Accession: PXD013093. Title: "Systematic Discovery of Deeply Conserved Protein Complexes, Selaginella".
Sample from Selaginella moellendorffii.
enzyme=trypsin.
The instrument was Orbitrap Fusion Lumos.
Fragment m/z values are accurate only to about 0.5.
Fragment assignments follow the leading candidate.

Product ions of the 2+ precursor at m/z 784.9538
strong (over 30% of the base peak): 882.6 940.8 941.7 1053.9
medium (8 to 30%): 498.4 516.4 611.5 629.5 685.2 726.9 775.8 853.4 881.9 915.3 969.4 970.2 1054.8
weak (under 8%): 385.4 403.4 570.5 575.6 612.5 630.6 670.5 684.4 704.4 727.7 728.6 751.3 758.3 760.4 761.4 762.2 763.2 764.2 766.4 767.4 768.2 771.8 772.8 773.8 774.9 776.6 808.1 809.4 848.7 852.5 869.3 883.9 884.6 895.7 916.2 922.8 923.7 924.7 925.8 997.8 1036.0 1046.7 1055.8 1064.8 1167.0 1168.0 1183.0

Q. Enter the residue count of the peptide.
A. The peptide has 14 residues.

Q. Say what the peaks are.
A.
y8 940.8
y9 +L 1053.9
b5-H2O or y4-H2O 498.4
b5 or y4 516.4
b6-H2O or y5-H2O 611.5
y5 or b6 629.5
y8 13C 941.7
y9 13C 1054.8

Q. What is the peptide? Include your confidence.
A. SDVTILPTLIINNR
Confidence: 0.99

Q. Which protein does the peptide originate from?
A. EGF-like calcium-binding domain-containing protein (SELMODRAFT_169577, D8R990), residues 371 to 384.

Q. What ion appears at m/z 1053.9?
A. m/z 1053.9 is identified as y9, representing the last 9 residues (LPTLIINNR), charge 1+.

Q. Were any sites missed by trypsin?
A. None present.

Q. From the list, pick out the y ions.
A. y8 and y9.